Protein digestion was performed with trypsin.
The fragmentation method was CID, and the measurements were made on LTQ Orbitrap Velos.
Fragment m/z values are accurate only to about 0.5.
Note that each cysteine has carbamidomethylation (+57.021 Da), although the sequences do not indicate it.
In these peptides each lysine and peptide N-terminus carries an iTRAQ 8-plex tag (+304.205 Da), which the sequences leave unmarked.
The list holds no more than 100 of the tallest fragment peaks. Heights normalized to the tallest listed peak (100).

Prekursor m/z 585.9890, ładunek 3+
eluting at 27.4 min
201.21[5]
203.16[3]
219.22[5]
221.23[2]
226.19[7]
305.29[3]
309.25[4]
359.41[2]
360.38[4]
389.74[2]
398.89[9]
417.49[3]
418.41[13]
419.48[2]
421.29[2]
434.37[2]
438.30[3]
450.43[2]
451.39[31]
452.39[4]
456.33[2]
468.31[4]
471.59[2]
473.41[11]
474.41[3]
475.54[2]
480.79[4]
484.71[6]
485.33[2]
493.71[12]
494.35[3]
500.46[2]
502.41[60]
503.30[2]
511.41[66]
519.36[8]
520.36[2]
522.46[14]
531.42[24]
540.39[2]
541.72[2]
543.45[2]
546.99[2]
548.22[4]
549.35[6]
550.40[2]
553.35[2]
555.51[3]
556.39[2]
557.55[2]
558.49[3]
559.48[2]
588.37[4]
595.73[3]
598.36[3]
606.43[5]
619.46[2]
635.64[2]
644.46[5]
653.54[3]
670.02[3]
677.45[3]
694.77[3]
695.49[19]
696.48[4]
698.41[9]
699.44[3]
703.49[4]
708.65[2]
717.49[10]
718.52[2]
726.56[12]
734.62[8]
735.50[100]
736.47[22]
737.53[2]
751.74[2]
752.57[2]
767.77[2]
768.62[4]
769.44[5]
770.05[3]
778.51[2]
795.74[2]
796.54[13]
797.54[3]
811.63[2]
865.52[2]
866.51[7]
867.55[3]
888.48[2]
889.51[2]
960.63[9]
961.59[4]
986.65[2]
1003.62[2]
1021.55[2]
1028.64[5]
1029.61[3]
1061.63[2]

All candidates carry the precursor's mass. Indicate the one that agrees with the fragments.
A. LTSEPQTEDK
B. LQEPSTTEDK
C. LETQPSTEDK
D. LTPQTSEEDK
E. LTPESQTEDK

A, that is, LTSEPQTEDK. The matched b and y ions number 15 for A, 10 for B, 10 for C, 9 for D and 11 for E.

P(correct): 99%
Ion assignments: b4 (735.50) | y6^2 (511.41) | y6-H2O^2 or b2-NH3 (502.41) | y1 (451.39) | b7^2 (531.42) | b4 M+1 (736.47) | y3 (695.49) | b7-H2O^2 (522.46) | b1 (418.41) | y4 (796.54) | b4-H2O (717.49) | b6 (960.63) | y4^2 (398.89) | b2 (519.36) | y2-NH3 (549.35) | b3 (606.43) | y1 M+1 (452.39) | b6 M+1 (961.59) | y3 M+1 (696.48) | y9^2 (670.02) | y4 M+1 (797.54) | y3-H2O (677.45) | b4-H2O M+1 (718.52) | b2 M+1 (520.36) | y2-NH3 M+1 (550.40) | b1 M+1 (419.48) | b7 (1061.63)